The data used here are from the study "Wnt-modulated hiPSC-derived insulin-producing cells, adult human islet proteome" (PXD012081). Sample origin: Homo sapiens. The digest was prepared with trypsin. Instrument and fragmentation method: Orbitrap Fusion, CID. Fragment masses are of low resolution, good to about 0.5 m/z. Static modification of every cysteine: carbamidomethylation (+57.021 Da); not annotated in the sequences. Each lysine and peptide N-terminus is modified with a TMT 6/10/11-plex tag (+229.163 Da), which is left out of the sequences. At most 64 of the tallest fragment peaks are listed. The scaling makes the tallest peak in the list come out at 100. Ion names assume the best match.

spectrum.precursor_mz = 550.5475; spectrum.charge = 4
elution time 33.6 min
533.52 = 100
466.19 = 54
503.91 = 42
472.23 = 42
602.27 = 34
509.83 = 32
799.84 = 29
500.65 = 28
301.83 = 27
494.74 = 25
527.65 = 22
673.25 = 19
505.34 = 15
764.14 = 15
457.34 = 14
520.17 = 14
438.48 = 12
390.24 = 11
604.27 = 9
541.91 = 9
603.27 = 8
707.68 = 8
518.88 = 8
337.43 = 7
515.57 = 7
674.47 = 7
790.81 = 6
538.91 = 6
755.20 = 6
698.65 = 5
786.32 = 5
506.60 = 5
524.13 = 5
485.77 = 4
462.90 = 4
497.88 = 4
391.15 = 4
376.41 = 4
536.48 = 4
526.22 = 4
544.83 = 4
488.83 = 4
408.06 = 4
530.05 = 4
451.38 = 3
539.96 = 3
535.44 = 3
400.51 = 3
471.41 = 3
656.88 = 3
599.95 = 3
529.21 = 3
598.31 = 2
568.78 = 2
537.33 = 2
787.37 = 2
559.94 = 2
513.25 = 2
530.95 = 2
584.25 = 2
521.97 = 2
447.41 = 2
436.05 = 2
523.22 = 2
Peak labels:
390.24  y4
505.34  y5 +N(deam)
602.27  y6 +P
301.83  y6 2+
673.25  y7 +A
786.32  y8 +I
520.17  b5 2+
707.68  b8 2+ +CNT
472.23  b8 3+
764.14  b9 2+ +I
509.83  b9 3+
799.84  b10 2+ +A
533.52  b10 3+
604.27  b12 3+ +PN(deam)
391.15  y4 M+1
603.27  y6 M+1
787.37  y8 M+1
Candidate: KSNIHCNTIAPN(deam)AGSR
How sure: 90%
Other contenders: none
Modified residues: deamidation on N12; Chemical formula: C86[13C]8H157N27[15N]2O29S; Precursor error: -1.0 ppm; Matched intensity: 52%; Bond coverage: 6 of 15; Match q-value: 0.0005; Source protein: Peroxisomal multifunctional enzyme type 2 (HSD17B4, P51659); Position in protein: 184-199; Taxon: Homo sapiens; Order not shown by the fragments: K1-H5, C6-T8, A13-R16